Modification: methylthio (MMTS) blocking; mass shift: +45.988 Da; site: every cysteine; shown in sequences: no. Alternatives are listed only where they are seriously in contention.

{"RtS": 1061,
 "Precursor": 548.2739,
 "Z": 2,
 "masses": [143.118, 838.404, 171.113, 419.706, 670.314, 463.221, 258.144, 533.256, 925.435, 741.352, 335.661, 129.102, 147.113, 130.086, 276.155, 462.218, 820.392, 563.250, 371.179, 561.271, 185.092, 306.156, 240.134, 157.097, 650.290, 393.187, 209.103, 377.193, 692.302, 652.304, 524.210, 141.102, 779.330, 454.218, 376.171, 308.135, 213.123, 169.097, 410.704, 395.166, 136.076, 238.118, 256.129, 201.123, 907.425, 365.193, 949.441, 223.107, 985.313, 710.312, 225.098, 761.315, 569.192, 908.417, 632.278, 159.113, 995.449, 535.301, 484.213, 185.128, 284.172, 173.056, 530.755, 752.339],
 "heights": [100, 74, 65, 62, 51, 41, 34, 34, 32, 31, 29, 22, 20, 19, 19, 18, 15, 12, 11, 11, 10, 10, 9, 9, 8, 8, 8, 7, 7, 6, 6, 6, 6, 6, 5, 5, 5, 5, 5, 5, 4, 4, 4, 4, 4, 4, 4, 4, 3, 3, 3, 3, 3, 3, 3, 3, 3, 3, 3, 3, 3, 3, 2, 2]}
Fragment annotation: {"147.113": "y1+ +K", "276.155": "y2+ +E", "462.218": "y4+ +GE", "533.256": "y5+ +A", "670.314": "y6+ +H", "335.661": "y6++", "741.352": "y7+ +A", "371.179": "y7++", "838.404": "y8+ +P", "419.706": "y8++", "925.435": "y9+ +S", "463.221": "y9++", "171.113": "b2+ +GL", "258.144": "b3+ +S", "820.392": "b9+", "410.704": "b9++", "949.441": "b10+ +E", "129.102": "y1-H2O+", "130.086": "y1-NH3+", "652.304": "y6-H2O+", "907.425": "y9-H2O+", "908.417": "y9-NH3+", "454.218": "y9-H2O++", "240.134": "b3-H2O+", "143.118": "a2+", "141.102": "PA-CO internal", "157.097": "SP-CO internal", "169.097": "PA internal", "185.092": "SP internal", "201.123": "LS internal", "209.103": "AH internal", "238.118": "SPA-H2O internal", "256.129": "SPA internal", "306.156": "PAH internal", "377.193": "PAHA internal", "393.187": "SPAH internal", "395.166": "HAGE internal"}
Proposed sequence: GLSPAHAGEEK (firm)
Mods: none
Chemical formula: C46H74N14O17
Calculated mass: 1094.5356 Da
Mass error: -2.2 ppm
Intensity explained: 87%
Bond coverage: 8 of 10
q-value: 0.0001
Neutral mass: 1094.533 Da

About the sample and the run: Source organism: Marchantia polymorpha. The proteins were cleaved with trypsin. Precursors were fragmented using HCD; instrument: Orbitrap Exploris 480.